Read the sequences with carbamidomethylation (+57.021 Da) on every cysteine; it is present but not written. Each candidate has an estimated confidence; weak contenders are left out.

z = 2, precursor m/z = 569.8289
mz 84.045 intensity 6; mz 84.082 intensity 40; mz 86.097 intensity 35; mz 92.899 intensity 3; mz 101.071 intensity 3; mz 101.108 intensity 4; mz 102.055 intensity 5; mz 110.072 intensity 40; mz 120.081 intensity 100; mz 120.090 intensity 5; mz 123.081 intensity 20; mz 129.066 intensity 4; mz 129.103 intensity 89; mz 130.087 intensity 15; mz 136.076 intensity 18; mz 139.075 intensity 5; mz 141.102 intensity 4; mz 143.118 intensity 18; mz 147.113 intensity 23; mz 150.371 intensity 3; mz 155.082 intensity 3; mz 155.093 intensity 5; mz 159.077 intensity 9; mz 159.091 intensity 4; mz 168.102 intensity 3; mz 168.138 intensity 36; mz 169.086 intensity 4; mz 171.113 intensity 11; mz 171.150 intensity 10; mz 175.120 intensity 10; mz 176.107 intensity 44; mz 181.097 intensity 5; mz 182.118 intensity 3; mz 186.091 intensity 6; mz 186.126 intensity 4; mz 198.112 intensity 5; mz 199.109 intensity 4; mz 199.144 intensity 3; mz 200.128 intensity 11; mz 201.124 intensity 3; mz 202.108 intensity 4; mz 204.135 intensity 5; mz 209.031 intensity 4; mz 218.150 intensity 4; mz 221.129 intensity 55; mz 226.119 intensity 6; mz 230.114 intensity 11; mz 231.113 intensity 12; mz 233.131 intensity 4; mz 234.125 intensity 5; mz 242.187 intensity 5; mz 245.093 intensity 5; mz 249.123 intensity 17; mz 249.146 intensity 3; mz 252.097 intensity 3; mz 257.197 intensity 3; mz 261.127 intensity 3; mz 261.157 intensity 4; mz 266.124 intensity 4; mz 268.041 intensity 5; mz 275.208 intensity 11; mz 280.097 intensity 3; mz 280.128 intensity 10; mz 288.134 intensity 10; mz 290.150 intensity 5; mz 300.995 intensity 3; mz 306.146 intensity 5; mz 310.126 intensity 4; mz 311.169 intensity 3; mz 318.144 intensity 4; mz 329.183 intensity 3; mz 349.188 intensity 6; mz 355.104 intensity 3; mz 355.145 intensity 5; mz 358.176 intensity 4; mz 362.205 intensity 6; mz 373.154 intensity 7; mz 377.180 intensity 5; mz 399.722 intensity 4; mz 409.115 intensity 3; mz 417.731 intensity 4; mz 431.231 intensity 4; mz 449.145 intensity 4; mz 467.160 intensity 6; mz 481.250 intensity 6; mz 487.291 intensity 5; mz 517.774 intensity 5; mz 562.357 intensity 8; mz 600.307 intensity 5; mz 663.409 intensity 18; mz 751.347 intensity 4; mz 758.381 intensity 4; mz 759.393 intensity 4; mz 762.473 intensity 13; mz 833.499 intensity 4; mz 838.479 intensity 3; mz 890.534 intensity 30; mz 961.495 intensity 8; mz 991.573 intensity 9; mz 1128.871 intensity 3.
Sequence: FTGAVTSSLKK [almost certain]
Modifications: none; Mass error: +3.4 ppm; Intensity explained: 51%; Bonds covered: 8 of 10; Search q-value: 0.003; From protein: HU, DNA-binding transcriptional regulator, beta subunit (hupB, A0A0K2G735); Residues: 28-38; Protein's organism: Nitrospira moscoviensis; Residues whose order the peaks leave open: S7-L9
Fragment matches:
m/z 84.082: imm(K-NH3)
m/z 86.097: imm(L/I)
m/z 101.108: imm(K)
m/z 120.081: imm(F)
m/z 129.103: y(1)-H2O
m/z 130.087: y(1)-NH3
m/z 147.113: y(1)
m/z 221.129: a(2)
m/z 230.114: TGA internal
m/z 231.113: b(2)-H2O
m/z 249.123: b(2)
m/z 257.197: y(2)-H2O
m/z 275.208: y(2)
m/z 288.134: b(3)-H2O
m/z 306.146: b(3)
m/z 329.183: TGAV internal
m/z 349.188: a(4)
m/z 377.180: b(4)
m/z 487.291: y(10)-H2O 2+
m/z 562.357: y(5)
m/z 663.409: y(6)
m/z 762.473: y(7)
m/z 833.499: y(8)
m/z 890.534: y(9)
m/z 991.573: y(10)

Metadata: Sample source (organism): Nitrospira moscoviensis. Conditions of this sample: strain: M-1; genome: NZ_CP011801.1; material: cells; medium: NOB mineral salts medium with nitrite; setting: membrane bioreactor, steady state; extract: membrane protein fraction (DDM solubilised). Digestion protease: trypsin. Run on Q Exactive.